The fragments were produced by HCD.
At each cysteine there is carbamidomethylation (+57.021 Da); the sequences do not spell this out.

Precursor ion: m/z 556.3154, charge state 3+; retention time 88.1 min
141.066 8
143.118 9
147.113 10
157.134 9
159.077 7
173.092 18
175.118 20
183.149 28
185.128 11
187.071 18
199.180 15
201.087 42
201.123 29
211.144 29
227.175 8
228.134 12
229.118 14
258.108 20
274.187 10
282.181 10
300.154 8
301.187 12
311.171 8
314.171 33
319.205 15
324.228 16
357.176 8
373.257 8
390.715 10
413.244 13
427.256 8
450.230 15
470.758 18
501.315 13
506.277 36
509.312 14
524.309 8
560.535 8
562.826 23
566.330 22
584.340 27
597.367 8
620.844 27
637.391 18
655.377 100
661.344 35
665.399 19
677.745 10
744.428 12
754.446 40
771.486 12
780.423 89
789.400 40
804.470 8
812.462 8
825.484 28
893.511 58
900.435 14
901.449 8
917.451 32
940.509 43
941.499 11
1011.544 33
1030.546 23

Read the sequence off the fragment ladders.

With m/z 556.3154 and charge 3+, the precursor has a neutral mass of 1665.924 Da.

The y ladder begins at 19.018 (water plus a proton) and is read from the C-terminus:
y1 175.118: +156.100 = R
y2 274.187: +99.069 = V
y3 373.257: +99.070 = V
y4 501.315: +128.058 = Q
y5 661.344: +160.029 = C(+57.02)
y6 789.400: +128.056 = Q
y8 1030.546: +241.146 = a gap that may be L/I + Q (this step gives no order)
From the end of the y ladder to the whole peptide (MH+): 636.39 = a gap, left open

b series | from N-terminus | start H+ (1.007):
b2 201.087: +200.080 = a gap that may be A + E (this step gives no order)
b3 314.171: +113.084 = L/I
b4 427.256: +113.085 = L/I
b5 524.309: +97.053 = P
b6 637.391: +113.082 = L/I

That gives [200.080 Da]LLPL[241.146 Da]QCQVVR; these steps do not settle the rest. Mass does not tell L from I, so L stands for either.

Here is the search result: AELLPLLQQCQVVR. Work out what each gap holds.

AE weighs 200.080, for the gap of 200.080.
LQ weighs 241.143, for the gap of 241.146.
Whole peptide: calculated 1665.924 Da, measured 1665.924.

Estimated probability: 99%
Marked peaks:
- 175.118: y1 +R
- 274.187: y2 +V
- 373.257: y3 +V
- 501.315: y4 +Q
- 661.344: y5 +C
- 789.400: y6 +Q
- 1030.546: y8 +LQ
- 620.844: y10²⁺ +PL
- 201.087: b2 +AE
- 314.171: b3 +L
- 427.256: b4 +L
- 524.309: b5 +P
- 637.391: b6 +L
- 900.435: y7-NH3
- 173.092: a2
- 324.228: int. LLP